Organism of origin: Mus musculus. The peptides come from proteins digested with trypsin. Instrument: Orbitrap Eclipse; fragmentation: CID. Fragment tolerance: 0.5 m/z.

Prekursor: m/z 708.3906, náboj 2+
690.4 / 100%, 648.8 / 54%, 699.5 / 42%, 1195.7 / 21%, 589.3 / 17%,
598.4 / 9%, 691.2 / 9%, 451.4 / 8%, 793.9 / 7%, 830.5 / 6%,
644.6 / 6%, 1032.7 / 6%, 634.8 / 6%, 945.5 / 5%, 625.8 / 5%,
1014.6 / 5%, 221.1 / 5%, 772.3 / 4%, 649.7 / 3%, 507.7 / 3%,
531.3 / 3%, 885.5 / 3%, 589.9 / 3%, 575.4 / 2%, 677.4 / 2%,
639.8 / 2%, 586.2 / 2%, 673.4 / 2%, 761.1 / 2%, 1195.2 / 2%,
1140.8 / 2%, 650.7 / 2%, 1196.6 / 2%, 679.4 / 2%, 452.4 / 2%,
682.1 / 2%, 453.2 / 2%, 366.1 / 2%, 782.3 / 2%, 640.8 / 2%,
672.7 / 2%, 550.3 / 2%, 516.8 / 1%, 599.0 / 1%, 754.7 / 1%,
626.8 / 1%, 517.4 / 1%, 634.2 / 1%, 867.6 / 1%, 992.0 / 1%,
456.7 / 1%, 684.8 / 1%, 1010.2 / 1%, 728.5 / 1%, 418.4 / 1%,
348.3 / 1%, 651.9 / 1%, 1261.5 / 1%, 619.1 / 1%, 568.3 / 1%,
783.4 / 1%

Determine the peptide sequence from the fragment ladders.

The precursor sits at m/z 708.3906 with charge 2+, so the neutral mass is 1414.767 Da.

y series, reading in from the C-terminus, initial value water plus a proton (19.018):
y2 221.1: +202.1 = tentatively A + M, or D + S, or T + T, order unknown
y ion 586.2: +365.1 = a gap (residues unknown)
y ion 772.3: +186.1 = W
y ion 885.5: +113.2 = L/I
The gap from the last y ion to the whole peptide (MH+) is 530.3, which corresponds to tentatively E + P, or L/I + L/I, after taking off the terminal +304.21, order unknown

Reading from the N-terminal end, the b series starts at a proton (1.007):
b2 531.3: +530.3 = tentatively E + P, or L/I + L/I, after taking off the terminal +304.21, order unknown
b3 644.6: +113.3 = L/I
b4 830.5: +185.9 = W
b5 945.5: +115.0 = D
b6 1032.7: +87.2 = S
b7 1195.7: +163.0 = Y
Remainder from the last b ion to MH+ minus water: 202.1 = tentatively A + M, or D + S, or T + T, order unknown

So far the sequence reads <530.3>LWDSY<202.1>, with masses in place of the unread parts. L is written for L/I.

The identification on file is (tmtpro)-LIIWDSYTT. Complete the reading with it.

530.3 = (tmtpro)-LI (calculated 530.375)
202.1 = TT (calculated 202.095)
The peptide's calculated mass is 1414.767 Da.

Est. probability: 99%
Annotation: y(2)+ at 221.1 | y(5)+ at 586.2 | y(6)+ at 772.3 | y(7)+ at 885.5 | b(2)+ at 531.3 | b(3)+ at 644.6 | b(4)+ at 830.5 | b(5)+ at 945.5 | b(6)+ at 1032.7 | b(7)+ at 1195.7 | b(6)-H2O+ at 1014.6 | prec-H2O++ at 699.5 | b(7)+ isotope at 1196.6